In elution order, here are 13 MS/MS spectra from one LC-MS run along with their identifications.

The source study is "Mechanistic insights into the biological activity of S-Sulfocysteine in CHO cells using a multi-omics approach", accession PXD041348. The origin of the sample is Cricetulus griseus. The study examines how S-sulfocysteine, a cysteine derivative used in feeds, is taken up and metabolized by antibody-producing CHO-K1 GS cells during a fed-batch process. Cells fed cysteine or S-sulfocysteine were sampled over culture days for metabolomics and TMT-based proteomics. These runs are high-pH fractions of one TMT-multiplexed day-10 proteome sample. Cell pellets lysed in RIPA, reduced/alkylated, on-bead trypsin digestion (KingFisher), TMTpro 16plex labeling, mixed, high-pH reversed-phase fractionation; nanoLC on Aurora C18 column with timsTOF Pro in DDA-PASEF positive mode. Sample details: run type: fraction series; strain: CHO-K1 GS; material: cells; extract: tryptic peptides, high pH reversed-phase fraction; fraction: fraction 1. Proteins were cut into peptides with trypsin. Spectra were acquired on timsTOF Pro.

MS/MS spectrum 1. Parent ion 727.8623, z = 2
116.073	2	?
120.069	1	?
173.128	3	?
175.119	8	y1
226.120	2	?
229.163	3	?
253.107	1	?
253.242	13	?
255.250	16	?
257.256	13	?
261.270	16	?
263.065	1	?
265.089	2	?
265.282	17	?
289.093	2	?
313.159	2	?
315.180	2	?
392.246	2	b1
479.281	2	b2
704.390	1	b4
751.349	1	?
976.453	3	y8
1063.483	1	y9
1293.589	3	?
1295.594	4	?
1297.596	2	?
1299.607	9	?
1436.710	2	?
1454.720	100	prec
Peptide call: [TMTpro]-SSPQC[Carbamidomethyl]SESIR (prob. 0.90)

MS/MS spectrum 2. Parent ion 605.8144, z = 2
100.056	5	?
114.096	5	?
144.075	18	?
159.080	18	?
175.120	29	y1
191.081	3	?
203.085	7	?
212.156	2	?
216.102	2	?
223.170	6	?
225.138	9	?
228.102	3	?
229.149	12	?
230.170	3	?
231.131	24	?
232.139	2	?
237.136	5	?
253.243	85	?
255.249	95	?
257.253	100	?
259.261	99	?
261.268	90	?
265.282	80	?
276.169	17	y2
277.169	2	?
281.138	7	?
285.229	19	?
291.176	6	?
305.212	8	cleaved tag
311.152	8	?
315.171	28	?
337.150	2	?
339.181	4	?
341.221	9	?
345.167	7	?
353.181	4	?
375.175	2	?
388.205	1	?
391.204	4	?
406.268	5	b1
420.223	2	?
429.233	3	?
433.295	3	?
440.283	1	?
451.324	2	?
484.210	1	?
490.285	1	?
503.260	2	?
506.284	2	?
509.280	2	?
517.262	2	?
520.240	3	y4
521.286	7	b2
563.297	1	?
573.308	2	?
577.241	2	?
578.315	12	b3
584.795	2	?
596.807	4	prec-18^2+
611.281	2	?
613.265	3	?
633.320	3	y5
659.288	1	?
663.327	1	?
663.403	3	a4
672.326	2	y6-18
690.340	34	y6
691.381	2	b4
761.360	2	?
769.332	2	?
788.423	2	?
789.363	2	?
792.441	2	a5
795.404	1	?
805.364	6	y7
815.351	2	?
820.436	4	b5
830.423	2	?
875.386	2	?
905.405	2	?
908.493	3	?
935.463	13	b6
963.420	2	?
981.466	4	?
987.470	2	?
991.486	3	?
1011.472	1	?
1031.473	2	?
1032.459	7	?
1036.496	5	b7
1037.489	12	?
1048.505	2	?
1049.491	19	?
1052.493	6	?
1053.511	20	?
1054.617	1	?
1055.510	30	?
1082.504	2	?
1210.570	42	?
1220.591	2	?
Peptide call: [TMTpro]-TDGLEDTR (prob. 0.90)

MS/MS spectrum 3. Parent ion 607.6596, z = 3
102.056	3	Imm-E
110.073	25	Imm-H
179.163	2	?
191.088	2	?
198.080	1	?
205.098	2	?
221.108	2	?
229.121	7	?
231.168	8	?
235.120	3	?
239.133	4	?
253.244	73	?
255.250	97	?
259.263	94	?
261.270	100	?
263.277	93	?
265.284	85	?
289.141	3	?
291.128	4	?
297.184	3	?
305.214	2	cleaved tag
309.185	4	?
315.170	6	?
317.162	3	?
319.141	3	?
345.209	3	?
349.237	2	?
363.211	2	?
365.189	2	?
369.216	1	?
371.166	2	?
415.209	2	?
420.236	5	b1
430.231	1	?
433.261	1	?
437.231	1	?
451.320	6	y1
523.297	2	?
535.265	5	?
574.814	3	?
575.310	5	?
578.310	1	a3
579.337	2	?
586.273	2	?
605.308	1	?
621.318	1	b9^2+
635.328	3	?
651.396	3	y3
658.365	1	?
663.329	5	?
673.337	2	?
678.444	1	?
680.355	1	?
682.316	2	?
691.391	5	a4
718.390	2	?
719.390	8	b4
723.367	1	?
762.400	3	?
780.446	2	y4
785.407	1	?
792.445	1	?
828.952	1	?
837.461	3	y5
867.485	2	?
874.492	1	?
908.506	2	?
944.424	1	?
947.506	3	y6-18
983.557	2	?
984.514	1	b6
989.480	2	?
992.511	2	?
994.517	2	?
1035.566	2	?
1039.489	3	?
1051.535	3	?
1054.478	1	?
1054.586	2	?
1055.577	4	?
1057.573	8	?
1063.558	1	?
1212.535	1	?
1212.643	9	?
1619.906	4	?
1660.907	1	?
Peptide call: [TMTpro]-DGEIHQGEAEK[TMTpro] (prob. 0.90)

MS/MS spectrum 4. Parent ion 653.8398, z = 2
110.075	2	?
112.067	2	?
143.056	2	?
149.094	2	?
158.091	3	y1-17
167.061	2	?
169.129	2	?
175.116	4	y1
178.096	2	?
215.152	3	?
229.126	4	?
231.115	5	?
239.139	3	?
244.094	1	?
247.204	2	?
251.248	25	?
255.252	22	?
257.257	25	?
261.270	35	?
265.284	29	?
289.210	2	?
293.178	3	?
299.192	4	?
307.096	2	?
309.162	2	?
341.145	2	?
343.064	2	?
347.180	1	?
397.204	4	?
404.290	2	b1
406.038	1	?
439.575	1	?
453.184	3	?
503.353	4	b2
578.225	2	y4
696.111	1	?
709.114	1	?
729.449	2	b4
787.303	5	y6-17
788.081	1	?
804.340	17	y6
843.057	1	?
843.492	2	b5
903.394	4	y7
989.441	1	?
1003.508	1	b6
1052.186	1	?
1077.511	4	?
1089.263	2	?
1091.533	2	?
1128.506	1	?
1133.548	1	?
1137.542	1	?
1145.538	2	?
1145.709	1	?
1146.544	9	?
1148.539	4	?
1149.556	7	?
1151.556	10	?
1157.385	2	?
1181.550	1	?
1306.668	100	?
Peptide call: [TMTpro]-VVPENC[Carbamidomethyl]ER (prob. 0.90)

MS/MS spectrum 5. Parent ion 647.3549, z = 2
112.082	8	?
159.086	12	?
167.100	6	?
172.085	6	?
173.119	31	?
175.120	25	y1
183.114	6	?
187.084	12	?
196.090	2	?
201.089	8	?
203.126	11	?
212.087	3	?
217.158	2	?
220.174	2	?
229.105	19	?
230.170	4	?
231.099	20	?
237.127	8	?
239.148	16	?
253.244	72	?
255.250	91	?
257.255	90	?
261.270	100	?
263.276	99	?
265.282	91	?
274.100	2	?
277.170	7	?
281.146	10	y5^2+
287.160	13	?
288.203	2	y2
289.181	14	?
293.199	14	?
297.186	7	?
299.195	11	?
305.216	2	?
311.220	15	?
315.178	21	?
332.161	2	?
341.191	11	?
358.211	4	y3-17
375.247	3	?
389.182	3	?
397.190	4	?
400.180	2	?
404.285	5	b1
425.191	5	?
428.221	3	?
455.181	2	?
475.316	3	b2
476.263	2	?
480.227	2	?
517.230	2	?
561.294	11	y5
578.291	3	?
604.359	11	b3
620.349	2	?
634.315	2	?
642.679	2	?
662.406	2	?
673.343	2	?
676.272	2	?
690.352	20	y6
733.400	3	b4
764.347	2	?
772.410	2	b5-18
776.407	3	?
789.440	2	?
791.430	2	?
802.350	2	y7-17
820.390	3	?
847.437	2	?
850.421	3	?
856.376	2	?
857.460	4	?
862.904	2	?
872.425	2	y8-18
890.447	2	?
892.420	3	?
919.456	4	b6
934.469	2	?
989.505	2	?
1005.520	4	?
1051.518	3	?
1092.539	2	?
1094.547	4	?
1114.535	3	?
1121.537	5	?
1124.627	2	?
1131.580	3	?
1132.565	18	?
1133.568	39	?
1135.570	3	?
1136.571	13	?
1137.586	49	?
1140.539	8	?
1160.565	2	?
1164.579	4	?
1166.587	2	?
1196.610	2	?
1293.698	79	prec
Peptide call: [TMTpro]-VAEEGESIR (prob. 0.90)

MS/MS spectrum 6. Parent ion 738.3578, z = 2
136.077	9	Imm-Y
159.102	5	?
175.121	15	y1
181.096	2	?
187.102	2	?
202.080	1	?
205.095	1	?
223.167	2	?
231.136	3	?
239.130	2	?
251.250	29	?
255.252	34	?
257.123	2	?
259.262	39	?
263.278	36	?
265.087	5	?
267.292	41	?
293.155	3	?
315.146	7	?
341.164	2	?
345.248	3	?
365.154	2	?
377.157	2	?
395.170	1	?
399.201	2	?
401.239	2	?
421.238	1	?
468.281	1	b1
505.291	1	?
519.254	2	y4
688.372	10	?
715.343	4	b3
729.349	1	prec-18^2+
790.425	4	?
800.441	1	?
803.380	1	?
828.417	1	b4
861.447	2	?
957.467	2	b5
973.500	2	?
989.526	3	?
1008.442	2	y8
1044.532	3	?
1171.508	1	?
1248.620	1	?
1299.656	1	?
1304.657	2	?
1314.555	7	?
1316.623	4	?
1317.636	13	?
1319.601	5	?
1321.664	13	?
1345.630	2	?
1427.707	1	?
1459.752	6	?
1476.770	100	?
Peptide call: [TMTpro]-YC[Carbamidomethyl]SLEQSER (prob. 0.90)

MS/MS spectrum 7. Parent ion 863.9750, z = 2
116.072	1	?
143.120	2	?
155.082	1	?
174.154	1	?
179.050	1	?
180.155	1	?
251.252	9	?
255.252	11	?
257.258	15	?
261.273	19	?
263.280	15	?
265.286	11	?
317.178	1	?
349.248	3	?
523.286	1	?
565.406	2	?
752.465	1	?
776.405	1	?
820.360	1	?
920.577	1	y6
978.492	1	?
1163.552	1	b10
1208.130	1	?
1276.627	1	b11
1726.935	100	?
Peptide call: [TMTpro]-GGGDSEAVADIK[TMTpro] (prob. 0.90)

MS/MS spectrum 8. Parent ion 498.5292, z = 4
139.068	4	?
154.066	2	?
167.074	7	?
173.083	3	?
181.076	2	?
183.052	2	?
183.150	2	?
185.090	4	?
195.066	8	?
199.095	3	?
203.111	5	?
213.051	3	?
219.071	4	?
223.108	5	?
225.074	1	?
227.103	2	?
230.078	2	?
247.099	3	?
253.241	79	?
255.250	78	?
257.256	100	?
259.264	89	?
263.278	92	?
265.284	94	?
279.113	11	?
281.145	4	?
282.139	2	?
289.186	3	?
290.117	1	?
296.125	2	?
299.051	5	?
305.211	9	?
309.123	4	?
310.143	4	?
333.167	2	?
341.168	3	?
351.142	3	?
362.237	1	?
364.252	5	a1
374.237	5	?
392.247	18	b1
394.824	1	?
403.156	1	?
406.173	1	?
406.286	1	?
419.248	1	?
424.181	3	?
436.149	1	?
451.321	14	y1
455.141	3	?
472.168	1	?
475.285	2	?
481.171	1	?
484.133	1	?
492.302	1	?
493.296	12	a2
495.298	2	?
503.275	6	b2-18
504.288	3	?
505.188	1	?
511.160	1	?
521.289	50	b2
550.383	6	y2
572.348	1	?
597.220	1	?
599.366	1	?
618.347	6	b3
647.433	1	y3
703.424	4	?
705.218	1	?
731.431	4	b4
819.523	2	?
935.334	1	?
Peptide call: [TMTpro]-SEPIPETNDGPVK[TMTpro] (prob. 0.90)

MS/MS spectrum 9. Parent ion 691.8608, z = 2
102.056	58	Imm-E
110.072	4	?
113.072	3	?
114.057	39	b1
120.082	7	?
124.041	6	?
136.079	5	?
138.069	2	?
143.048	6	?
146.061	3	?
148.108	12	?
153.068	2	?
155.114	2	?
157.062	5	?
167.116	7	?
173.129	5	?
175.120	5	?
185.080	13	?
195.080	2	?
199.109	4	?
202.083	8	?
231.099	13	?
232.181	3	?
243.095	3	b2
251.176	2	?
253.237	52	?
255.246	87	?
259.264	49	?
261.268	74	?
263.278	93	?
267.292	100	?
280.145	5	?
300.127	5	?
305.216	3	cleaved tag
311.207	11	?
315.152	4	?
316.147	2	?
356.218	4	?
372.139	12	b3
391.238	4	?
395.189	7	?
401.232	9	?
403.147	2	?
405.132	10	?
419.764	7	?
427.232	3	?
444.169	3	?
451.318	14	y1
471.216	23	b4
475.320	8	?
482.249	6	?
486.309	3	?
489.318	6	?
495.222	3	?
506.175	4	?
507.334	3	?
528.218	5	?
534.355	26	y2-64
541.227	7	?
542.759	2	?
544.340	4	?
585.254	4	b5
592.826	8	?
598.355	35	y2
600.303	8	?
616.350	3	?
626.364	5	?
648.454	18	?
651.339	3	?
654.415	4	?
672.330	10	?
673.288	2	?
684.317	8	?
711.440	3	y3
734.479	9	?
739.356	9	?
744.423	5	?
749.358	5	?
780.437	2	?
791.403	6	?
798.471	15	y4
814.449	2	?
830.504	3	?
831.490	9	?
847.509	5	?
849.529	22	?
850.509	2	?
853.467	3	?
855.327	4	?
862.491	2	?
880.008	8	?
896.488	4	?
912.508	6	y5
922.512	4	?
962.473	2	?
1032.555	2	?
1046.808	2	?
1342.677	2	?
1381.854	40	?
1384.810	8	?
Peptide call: [Acetyl]-AEEVNSLM[Oxidation]K[TMTpro] (prob. 0.90)

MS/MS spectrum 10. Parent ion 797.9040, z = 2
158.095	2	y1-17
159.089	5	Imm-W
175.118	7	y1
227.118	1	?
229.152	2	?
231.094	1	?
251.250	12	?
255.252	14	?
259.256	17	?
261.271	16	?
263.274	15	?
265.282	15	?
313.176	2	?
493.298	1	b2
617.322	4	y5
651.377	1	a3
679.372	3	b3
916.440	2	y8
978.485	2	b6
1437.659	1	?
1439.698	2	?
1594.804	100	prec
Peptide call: [TMTpro]-TSWPSDIEEAR (prob. 0.90)

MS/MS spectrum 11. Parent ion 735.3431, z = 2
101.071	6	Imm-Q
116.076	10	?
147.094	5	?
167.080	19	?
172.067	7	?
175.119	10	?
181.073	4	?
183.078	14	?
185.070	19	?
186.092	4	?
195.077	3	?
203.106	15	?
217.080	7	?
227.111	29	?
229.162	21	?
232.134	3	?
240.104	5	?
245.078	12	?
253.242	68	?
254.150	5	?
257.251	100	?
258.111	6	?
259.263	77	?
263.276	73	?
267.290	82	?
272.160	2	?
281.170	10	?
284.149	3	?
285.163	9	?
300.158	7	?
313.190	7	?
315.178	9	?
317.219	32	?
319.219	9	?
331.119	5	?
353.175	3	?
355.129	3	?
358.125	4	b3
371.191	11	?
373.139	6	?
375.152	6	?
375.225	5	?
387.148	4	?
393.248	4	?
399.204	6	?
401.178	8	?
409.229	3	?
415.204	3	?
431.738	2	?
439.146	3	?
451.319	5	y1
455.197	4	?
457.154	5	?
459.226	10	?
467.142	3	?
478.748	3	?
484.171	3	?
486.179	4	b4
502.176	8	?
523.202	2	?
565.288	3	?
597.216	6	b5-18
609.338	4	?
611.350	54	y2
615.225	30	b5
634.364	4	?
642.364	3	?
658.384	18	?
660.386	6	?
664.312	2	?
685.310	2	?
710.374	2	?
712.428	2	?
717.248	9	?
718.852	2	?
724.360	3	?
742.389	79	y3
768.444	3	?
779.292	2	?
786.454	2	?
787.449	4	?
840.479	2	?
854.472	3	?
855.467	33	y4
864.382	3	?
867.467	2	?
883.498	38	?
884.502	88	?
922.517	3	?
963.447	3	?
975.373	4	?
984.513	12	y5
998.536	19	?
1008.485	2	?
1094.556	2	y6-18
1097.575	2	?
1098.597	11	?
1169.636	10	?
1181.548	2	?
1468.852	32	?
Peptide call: [Acetyl]-ADEQEIMC[Carbamidomethyl]K[TMTpro] (prob. 0.90)

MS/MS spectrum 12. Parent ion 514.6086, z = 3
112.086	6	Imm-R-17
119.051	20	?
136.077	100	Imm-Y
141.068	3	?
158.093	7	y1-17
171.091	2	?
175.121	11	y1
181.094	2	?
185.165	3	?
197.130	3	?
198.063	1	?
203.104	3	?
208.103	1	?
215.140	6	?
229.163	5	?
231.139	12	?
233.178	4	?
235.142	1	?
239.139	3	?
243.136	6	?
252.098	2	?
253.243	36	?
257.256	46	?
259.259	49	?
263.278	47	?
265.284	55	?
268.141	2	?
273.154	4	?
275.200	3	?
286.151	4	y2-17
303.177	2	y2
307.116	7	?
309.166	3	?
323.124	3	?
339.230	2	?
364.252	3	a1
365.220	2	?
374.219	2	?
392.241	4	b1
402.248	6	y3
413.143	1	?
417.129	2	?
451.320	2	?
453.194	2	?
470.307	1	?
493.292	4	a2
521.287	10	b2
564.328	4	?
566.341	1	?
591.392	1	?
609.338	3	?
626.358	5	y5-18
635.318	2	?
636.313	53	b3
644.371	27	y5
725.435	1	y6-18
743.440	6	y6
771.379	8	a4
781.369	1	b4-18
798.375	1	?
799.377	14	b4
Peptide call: [TMTpro]-SEDYVELVQR (prob. 0.99)

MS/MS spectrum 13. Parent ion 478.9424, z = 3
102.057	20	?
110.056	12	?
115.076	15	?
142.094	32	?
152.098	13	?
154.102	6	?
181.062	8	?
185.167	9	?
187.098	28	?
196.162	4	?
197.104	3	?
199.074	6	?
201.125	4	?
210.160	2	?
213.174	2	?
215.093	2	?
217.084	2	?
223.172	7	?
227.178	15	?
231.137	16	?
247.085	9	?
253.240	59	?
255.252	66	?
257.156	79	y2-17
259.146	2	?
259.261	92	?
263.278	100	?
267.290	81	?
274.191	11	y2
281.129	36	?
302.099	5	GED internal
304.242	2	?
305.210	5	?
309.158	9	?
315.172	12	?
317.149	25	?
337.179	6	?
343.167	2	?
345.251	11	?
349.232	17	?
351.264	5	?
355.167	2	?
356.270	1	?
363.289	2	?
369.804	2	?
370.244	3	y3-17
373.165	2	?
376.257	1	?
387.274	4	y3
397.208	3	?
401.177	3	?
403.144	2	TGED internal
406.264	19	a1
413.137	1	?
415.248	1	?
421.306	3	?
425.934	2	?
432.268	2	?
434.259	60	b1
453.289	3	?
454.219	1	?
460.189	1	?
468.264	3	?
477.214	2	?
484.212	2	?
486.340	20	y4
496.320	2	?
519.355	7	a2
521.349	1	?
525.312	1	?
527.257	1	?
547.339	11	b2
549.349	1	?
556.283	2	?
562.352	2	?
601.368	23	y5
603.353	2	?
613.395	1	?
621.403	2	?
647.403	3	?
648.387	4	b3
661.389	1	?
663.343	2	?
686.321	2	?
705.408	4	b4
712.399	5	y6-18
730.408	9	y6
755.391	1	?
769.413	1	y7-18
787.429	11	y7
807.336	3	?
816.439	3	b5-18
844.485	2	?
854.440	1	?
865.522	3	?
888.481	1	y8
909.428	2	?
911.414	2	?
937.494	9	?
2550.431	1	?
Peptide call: [TMTpro]-ELTGEDVLVR (prob. 0.99)